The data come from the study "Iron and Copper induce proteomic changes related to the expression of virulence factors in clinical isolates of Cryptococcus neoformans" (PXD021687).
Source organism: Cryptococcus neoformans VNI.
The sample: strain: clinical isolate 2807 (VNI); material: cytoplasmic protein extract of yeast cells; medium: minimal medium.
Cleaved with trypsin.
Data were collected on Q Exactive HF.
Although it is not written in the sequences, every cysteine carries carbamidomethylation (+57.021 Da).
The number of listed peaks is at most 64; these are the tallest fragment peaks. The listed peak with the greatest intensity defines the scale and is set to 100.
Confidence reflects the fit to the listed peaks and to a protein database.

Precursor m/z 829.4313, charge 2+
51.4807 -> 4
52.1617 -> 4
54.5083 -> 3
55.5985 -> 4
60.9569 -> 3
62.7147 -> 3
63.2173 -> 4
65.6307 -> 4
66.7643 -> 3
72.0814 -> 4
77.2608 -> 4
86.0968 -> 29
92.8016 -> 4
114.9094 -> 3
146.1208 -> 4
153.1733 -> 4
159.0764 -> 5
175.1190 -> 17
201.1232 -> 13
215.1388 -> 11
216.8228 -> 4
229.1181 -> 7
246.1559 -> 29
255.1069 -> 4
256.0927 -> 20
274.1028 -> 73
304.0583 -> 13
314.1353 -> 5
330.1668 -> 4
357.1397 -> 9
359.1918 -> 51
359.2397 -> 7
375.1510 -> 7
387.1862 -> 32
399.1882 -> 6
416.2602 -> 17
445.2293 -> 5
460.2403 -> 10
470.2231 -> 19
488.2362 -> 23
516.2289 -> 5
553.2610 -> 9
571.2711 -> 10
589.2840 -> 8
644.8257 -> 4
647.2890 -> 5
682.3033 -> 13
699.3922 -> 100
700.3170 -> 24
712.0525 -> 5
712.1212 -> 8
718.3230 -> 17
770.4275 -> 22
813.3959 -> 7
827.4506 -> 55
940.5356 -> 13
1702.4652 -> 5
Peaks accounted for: 86.0968 -> imm. L/I, 159.0764 -> b2, 175.1190 -> y1, 201.1232 -> int DI-CO, 215.1388 -> int IT, 229.1181 -> int DI, 246.1559 -> y2, 256.0927 -> b3-H2O, 274.1028 -> b3, 330.1668 -> int DIT, 359.1918 -> a4, 359.2397 -> y3, 387.1862 -> b4, 416.2602 -> y4, 445.2293 -> int ITTE, 460.2403 -> a5, 470.2231 -> b5-H2O, 488.2362 -> b5, 571.2711 -> b6-H2O, 589.2840 -> b6, 699.3922 -> y6, 700.3170 -> b7-H2O, 718.3230 -> b7, 770.4275 -> y7, 813.3959 -> b8-H2O, 827.4506 -> y8, 940.5356 -> y9
Top candidate: ASDITTELGAPWGLAR, probability 0.99
Modified residues: none; Calculated monoisotopic mass: 1656.8471 Da; Precursor mass error: +0.6 ppm; Intensity explained: 80%; Cleavages seen: 13 of 15; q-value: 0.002; Source protein: Cerevisin (CNAG_04625, J9W0L4); Taxon: Cryptococcus neoformans; Precursor neutral mass: 1656.848 Da; Cleavage: one end was not made by the enzyme; Order not fixed by the main ion series: A1-S2, P11-W12